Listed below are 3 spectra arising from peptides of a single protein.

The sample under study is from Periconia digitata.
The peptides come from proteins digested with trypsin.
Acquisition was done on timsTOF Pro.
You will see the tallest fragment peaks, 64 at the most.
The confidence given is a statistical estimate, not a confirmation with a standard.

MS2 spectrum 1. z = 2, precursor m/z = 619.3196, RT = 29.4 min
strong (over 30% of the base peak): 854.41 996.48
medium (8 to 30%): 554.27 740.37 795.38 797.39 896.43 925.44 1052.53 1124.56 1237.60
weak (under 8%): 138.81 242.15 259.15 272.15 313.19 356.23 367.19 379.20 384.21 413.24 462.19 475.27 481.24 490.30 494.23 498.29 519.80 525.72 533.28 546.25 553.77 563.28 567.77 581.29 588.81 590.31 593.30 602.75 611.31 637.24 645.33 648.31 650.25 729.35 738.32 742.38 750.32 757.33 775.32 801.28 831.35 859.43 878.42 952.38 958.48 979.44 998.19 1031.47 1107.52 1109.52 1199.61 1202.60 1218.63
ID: IQAAGGFVDFGR
ID confidence: very strong
Annotated peaks: 996.48 y10+, 854.41 y8+, 925.44 y9+, 797.39 y7+, 1124.56 y11+, 740.37 y6+, 1107.52 y11-NH3+, 313.19 b3+, 379.20 y3+, 593.30 y5+, 553.77 y11-H2O++, 242.15 b2+, 494.23 y4+, 384.21 b4+, 979.44 y10-NH3+, 645.33 b7+, 481.24 b6-NH3+, 367.19 b4-NH3+, 859.43 b9+

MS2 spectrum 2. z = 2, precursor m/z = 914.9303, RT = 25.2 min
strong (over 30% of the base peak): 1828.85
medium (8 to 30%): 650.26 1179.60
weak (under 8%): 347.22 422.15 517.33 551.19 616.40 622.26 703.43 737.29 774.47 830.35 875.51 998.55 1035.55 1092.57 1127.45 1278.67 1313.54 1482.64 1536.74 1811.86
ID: YEEEVSGC[Carbamidomethyl]TASVGIISK
ID confidence: very strong
Annotated peaks: 1828.85 precursor+, 1179.60 y12+, 650.26 b5+, 1536.74 y15+, 551.19 b4+, 1092.57 y11+, 737.29 b6+, 517.33 y5+, 1035.55 y10+, 875.51 y9+, 616.40 y6+, 774.47 y8+, 1278.67 y13+, 703.43 y7+, 347.22 y3+, 1482.64 b14+, 422.15 b3+

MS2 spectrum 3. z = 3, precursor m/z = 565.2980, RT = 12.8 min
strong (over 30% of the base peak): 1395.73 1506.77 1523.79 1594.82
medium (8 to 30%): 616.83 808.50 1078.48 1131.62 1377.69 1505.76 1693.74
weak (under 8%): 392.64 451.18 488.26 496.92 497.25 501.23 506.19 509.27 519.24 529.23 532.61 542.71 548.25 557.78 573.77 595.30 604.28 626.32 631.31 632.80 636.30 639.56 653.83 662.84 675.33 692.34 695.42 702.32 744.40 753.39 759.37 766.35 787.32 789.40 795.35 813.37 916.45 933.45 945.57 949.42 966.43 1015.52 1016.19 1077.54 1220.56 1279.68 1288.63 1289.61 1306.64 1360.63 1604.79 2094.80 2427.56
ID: VAQYTGEHLHQIVAK
ID confidence: very strong
Annotated peaks: 1395.73 y12+, 1594.82 y14+, 1523.79 y13+, 1506.77 y13-NH3+, 1505.76 y13-H2O+, 616.83 y11++, 1131.62 y10+, 1377.69 b12+, 808.50 y7+, 695.42 y6+, 945.57 y8+, 753.39 y13-H2O++, 789.40 y14-NH3++, 632.80 b11++, 451.18 internal-YTGE

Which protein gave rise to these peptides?
Protein phosphatase 2C homolog 2 (PDIGIT_LOCUS11395, A0A9W4XNR0).

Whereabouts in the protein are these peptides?
VAQYTGEHLHQIVAK (75-89), YEEEVSGCTASVGIISK (119-135), IQAAGGFVDFGR (174-185).

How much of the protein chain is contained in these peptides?
A total of 44 of 458 residues (10%).